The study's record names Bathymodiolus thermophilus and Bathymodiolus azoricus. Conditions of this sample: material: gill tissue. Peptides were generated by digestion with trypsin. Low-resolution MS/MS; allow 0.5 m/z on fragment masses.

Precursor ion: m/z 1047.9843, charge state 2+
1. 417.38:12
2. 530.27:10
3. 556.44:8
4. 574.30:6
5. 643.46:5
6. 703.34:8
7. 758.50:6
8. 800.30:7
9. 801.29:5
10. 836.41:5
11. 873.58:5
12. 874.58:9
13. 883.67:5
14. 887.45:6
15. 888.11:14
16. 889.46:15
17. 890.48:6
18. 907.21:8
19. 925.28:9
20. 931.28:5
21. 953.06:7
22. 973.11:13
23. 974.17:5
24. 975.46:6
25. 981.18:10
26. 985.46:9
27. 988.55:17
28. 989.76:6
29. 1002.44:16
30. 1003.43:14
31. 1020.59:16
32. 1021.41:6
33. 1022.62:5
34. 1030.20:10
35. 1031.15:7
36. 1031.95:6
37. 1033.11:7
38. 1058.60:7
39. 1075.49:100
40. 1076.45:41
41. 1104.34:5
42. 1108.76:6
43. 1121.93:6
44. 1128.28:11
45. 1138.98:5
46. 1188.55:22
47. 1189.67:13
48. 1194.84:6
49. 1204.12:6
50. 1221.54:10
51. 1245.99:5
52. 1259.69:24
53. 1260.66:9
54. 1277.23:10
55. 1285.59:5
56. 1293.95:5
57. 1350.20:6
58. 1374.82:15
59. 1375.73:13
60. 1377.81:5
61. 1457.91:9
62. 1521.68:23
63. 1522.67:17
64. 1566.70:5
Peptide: ESNGWFDAISDDDILAAQK (secure)
Modified residues: none | Formula: C91H135N23O34 | Explained intensity: 61% | Bonds covered: 11 of 18 | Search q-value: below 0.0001 | Precursor neutral mass: 2093.954 Da | Order not fixed by the main ion series: E1-W5, A16-K19
Fragment ions: y10 1075.49; y10 isotope 1076.45; y12 1259.69; y14 1521.68; y11 1188.55; y9 988.55; y14 isotope 1522.67; b9 1020.59; b9-H2O 1002.44; b8-H2O 889.46; y13 1374.82; y13 isotope 1375.73; y11 isotope 1189.67; y4 417.38; y5 530.27; y12 isotope 1260.66; b6-H2O 703.34; b5-H2O 556.44; b8 907.21; y10-NH3 1058.60; b5 574.30; y7 758.50; b9 isotope 1021.41; y6 643.46; b7 836.41; y8 873.58